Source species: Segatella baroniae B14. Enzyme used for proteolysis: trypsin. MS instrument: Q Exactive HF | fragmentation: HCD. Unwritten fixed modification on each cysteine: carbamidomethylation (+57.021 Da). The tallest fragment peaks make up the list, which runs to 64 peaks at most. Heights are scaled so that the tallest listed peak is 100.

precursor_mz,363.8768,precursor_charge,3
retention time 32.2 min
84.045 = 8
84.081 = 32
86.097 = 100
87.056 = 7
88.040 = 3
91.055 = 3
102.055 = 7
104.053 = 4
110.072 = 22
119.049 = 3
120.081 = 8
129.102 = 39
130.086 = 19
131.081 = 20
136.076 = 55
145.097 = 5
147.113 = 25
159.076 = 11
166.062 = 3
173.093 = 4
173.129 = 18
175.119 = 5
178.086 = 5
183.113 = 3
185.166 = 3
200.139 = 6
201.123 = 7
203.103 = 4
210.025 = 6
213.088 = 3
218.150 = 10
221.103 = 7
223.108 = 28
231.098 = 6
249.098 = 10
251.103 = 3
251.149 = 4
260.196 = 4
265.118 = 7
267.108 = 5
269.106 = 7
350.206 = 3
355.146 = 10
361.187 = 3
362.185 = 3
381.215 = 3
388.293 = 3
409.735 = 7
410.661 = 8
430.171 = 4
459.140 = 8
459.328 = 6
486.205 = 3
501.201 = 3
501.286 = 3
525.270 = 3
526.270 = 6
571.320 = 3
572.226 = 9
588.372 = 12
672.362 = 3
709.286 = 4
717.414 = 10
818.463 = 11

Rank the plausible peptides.
ISATEEAKIK
Match probability: 99%

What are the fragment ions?
84.045 [immonium E-H2O] | 84.081 [immonium K-NH3] | 86.097 [immonium L/I] | 102.055 [immonium E] | 129.102 [y1-H2O] | 130.086 [y1-NH3] | 147.113 [y1] | 173.129 [a2] | 183.113 [b2-H2O] | 201.123 [b2] | 260.196 [y2] | 350.206 [y6-H2O^2+] | 388.293 [y3] | 409.735 [y7^2+] | 459.328 [y4] | 588.372 [y5] | 717.414 [y6] | 818.463 [y7]